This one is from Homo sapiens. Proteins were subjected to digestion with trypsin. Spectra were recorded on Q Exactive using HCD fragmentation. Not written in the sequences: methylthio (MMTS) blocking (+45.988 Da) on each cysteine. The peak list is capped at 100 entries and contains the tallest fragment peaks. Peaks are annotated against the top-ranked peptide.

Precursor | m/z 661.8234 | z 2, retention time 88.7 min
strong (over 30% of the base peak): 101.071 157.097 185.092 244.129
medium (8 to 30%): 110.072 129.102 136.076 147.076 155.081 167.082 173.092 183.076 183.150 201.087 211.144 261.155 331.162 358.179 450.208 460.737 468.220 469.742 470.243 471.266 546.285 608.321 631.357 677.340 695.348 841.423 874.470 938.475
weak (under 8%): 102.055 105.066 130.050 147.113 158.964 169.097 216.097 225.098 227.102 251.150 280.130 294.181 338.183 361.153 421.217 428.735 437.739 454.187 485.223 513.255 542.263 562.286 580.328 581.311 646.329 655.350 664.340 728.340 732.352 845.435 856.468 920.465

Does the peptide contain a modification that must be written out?
Yes; oxidation on M7.

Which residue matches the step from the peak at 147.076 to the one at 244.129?
The distance between the peaks is 97.053, which fits the residue mass of proline (P), 97.053.

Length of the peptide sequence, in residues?
The peptide has 12 residues.

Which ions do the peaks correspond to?
244.129 -> y2; 157.097 -> int. PS-CO; 185.092 -> int. PS; 101.071 -> Imm-Q; 147.076 -> y1; 358.179 -> int. PLM[+15.9949]; 173.092 -> a2; 183.150 -> int. PL-CO; 331.162 -> y3; 468.220 -> y4; 938.475 -> y8; 470.243 -> y8 2+ 13C; 469.742 -> y8 2+; 110.072 -> Imm-H; 183.076 -> b2-H2O; 167.082 -> int. PS-H2O; 211.144 -> int. PL; 841.423 -> y7; 450.208 -> y4-H2O; 201.087 -> b2; 460.737 -> y8-H2O 2+; 471.266 -> int. PLM[+15.9949]I; 608.321 -> int. PLM[+15.9949]IH; 225.098 -> int. HS; 728.340 -> y6; 227.102 -> y2-NH3; 102.055 -> a1; 513.255 -> y9 2+; 421.217 -> y7 2+; 920.465 -> y8-H2O; 130.050 -> y1-NH3; 655.350 -> int. PSPLM[+15.9949]I; 542.263 -> int. PSPLM[+15.9949]; 338.183 -> int. IHS; 664.340 -> y6-CH4SO; 251.150 -> int. IH; 280.130 -> b3-H2O; 169.097 -> int. AP

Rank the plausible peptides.
1) EAPSPLM[+15.9949]IHSPQ [99%]